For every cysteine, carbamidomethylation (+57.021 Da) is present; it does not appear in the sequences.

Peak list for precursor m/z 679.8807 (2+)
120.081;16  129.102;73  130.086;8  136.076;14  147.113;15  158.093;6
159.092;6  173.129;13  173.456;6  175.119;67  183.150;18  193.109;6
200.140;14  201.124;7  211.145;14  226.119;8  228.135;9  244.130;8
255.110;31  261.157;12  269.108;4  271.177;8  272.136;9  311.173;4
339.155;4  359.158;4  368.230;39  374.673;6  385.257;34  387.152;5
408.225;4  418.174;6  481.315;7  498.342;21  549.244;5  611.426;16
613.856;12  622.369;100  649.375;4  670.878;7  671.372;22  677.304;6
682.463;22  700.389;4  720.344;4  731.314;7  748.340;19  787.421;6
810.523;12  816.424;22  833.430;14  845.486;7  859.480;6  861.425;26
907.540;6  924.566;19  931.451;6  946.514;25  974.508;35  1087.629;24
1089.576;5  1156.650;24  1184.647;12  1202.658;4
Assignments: 175.12 -> y1 | 385.26 -> y3 | 498.34 -> y4 | 611.43 -> y5 | 682.46 -> y6 | 810.52 -> y7 | 924.57 -> y8 | 1087.63 -> y9 | 622.37 -> y10²⁺ | 272.14 -> b2 | 549.24 -> b4 | 677.30 -> b5 | 339.16 -> b5²⁺ | 748.34 -> b6 | 374.67 -> b6²⁺ | 861.43 -> b7 | 974.51 -> b8 | 1184.65 -> b10 | 158.09 -> y1-NH3 | 271.18 -> y2-NH3 | 368.23 -> y3-NH3 | 481.32 -> y4-NH3 | 907.54 -> y8-NH3 | 613.86 -> y10-NH3²⁺ | 255.11 -> b2-NH3 | 418.17 -> b3-NH3 | 731.31 -> b6-NH3 | 720.34 -> a6 | 833.43 -> a7 | 946.51 -> a8 | 1156.65 -> a10 | 670.88 -> precursor-H2O²⁺ | 671.37 -> precursor-NH3²⁺ | 183.15 -> internal LP-CO | 211.15 -> internal LP | 136.08 -> imm(Y)
Plausible peptides:
1. DRYNQAILPLR - very high
Modified residues: none
Elemental formula: C60H99N19O17
Precursor mass error: +0.2 ppm
Backbone bonds with an ion: 9 of 10
Protein match: DNA gyrase subunit B (gyrB, D5RE78)
Observed mass: 1357.747 Da

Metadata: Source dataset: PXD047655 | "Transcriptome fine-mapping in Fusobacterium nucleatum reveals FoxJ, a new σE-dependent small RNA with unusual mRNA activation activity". Origin (species): Fusobacterium nucleatum subsp. nucleatum ATCC 23726. Sample details: strain: ATCC 23726; material: cells; genome: NZ_CP028109.1. Digestion protease: trypsin. Setup: Orbitrap Fusion, HCD.